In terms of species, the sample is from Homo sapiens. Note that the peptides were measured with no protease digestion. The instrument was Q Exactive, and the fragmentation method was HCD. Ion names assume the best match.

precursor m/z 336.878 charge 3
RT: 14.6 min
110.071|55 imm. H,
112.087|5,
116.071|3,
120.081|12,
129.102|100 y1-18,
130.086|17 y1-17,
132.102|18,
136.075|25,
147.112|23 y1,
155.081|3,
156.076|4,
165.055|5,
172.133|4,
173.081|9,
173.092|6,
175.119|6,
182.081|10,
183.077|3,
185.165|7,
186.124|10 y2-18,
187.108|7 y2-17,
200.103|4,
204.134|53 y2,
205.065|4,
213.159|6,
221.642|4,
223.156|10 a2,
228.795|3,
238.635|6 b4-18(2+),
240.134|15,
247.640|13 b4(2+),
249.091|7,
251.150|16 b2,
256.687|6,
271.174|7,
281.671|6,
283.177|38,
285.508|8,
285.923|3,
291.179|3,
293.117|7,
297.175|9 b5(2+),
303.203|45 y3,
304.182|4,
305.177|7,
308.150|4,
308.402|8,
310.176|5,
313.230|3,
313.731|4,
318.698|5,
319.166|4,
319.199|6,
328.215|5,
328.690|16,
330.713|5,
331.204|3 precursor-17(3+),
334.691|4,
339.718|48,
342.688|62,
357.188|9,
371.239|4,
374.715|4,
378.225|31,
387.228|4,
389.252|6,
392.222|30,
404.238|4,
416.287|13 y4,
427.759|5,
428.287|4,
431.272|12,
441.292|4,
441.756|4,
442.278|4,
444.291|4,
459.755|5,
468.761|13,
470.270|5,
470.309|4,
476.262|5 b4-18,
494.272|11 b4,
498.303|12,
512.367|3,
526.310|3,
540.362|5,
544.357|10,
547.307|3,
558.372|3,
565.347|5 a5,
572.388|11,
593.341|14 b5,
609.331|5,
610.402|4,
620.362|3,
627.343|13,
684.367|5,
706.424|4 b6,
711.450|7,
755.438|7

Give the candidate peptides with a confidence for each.
#1 HLKDVIVGK - almost certain, 99%

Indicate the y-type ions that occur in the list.
y1, y2, y3 and y4.

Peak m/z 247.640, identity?
Peak at m/z 247.640, assigned b4(2+): the first 4 residues (HLKD), charge 2+.

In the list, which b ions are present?
b2, b4, b5 and b6.